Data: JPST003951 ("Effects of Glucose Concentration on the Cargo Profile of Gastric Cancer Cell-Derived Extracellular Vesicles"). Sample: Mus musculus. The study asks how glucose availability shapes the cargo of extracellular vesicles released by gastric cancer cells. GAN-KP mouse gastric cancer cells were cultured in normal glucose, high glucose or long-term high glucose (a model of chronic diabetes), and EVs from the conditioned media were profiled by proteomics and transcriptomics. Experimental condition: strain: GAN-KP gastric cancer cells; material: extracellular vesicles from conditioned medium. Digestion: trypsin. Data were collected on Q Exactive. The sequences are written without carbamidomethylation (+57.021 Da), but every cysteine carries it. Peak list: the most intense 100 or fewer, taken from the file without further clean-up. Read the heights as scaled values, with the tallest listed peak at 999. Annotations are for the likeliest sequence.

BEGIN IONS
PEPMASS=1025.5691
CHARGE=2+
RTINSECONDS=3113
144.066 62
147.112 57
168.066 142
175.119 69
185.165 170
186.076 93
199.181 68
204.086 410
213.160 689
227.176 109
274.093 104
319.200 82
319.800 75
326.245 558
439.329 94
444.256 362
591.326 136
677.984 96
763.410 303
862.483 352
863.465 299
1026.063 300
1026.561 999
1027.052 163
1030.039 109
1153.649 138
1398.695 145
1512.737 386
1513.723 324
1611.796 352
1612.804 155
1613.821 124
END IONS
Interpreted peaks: 175.119 y1; 444.256 y4; 591.326 y5; 763.410 y7; 862.483 y8; 1153.649 y10; 1512.737 y13; 1611.796 y14; 213.160 b2; 326.245 b3; 439.329 b4; 185.165 a2; 199.181 internal LL-CO; 227.176 internal LL; 1612.804 y14 M+1; 1613.821 y14 M+2
Peptide candidates:
  VLLLVDDEYKVTAFPATR [99%]
Theoretical neutral mass: 2049.1146 Da
Precursor mass error: +4.4 ppm
Matched intensity: 54%
Bond coverage: 10 of 17
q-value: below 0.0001
Protein's organism: Mus musculus
Measured neutral mass: 2049.124 Da
Stretches of unproven order: V1-L2, D6-E8, Y9-K10, T12-A13, P15-T17